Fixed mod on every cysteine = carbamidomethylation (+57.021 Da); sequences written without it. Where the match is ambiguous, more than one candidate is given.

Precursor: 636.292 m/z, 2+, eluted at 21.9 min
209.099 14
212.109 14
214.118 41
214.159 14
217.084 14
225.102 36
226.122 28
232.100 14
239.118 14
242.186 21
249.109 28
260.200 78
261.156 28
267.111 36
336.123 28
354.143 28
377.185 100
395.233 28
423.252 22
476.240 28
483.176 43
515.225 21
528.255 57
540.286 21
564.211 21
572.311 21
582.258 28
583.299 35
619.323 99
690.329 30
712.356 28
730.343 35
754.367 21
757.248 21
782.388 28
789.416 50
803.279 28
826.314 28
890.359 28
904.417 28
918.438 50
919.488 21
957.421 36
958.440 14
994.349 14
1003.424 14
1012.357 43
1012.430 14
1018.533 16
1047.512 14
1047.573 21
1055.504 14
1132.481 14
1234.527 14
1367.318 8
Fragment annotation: 260.200 (y(2)) | 690.329 (y(6)) | 918.438 (y(8)) | 1055.504 (y(9)) | 528.255 (y(9)²⁺) | 217.084 (b(2)) | 354.143 (b(3)) | 483.176 (b(4)) | 582.258 (b(5)) | 826.314 (b(7)) | 242.186 (y(2)-H2O)
Putative IDs:
* SEHEVEDADLK [0.99]
Modified residues: none
Bonds covered: 6 of 10
From protein: Proliferation-associated 2G4, b (LOC110532687, A0A060Y9F9)
Measured neutral mass: 1270.569 Da
Residues whose order the peaks leave open: S1-E2, E6-D7, A8-D9, L10-K11

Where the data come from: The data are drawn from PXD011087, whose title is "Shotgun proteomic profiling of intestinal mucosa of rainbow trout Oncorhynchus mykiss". Taxon: Oncorhynchus mykiss. Sample details: material: posterior intestinal mucosa; treatment: Yersinia ruckeri biotype 2 (A7959-11) bath exposure; time: 3 days post exposure; extract: FASP tryptic digest. Cleavage enzyme: trypsin. Analysis was carried out on TripleTOF 5600.